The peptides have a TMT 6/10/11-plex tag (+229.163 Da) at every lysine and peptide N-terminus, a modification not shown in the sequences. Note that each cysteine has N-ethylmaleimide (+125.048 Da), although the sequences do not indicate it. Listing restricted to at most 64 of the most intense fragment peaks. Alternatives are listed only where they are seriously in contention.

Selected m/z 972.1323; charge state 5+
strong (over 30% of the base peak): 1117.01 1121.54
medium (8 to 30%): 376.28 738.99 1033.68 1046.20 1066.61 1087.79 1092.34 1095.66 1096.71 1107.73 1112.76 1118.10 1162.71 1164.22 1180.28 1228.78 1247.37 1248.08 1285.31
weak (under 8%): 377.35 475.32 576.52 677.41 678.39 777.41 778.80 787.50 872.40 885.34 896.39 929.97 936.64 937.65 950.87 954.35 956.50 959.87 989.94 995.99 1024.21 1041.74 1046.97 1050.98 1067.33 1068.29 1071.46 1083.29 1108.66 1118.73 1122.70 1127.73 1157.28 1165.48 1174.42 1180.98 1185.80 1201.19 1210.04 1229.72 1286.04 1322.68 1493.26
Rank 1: TGVACSVSQAQKDELILEGNDIELVSNSAALIQQATTVK (prob. 0.90)
Formula: C201[13C]12H358N51[15N]3O71S
Theoretical neutral mass: 4855.6097 Da
Precursor error: +3.2 ppm
Matched intensity: 16%
Cleavages seen: 8 of 38
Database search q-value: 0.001
Measured neutral mass: 4855.625 Da
Assignments:
m/z 376.28: y1
m/z 475.32: y2
m/z 576.52: y3
m/z 677.41: y4
m/z 787.50: y13++
m/z 1201.19: y21++
m/z 929.97: b13++
m/z 1107.73: b16++
m/z 1228.78: b18++
m/z 1248.08: b19-H2O++
m/z 1164.22: b17++ or y20-NH3++
m/z 377.35: y1 isotope

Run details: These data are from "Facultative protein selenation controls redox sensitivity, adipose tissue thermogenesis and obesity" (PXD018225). The sample comes from Mus musculus. Digest: trypsin. Recorded with CID fragmentation (instrument: LTQ Orbitrap Velos). Low-resolution MS/MS; allow 0.5 m/z on fragment masses.